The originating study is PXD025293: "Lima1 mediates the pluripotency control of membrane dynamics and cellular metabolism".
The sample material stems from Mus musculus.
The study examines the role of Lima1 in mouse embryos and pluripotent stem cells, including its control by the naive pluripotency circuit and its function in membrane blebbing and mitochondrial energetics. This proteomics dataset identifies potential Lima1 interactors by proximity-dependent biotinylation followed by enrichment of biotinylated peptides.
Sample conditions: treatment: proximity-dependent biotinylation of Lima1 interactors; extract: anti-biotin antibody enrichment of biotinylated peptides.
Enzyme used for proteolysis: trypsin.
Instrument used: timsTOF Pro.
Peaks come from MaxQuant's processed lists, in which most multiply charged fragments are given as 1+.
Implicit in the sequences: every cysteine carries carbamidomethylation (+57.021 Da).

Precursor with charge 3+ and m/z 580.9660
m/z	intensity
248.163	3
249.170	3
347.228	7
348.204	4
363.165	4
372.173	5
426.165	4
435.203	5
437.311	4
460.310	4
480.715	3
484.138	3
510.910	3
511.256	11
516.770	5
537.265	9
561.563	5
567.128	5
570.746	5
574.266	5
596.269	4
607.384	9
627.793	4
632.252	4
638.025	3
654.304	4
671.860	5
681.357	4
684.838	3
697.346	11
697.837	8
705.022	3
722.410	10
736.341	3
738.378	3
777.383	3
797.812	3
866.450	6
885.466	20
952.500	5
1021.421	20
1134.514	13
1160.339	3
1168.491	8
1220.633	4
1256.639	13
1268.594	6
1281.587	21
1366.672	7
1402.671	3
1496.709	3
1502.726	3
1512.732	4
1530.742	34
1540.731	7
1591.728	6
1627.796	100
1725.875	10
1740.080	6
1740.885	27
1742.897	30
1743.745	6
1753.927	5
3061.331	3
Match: LLDCCCKAFLLTVK
Estimated confidence: strong
Close rivals: none found
Formula: C76H129N19O21S3
Calculated mass: 1739.8773 Da
Precursor error: -0.6 ppm
Explained intensity: 36%
Cleavages seen: 5 of 13
From protein: Nucleolus and neural progenitor protein (Nepro, Q8R2U2)
Location: 149-162
Assigned peaks: y(3) = 347.228, y(4) = 460.310, y(13) = 1627.796, b(8) = 1021.421, b(9) = 1168.491, b(10) = 1281.587, b(11)^2 = 697.837, y(12)-H2O = 1496.709, precursor = 1740.885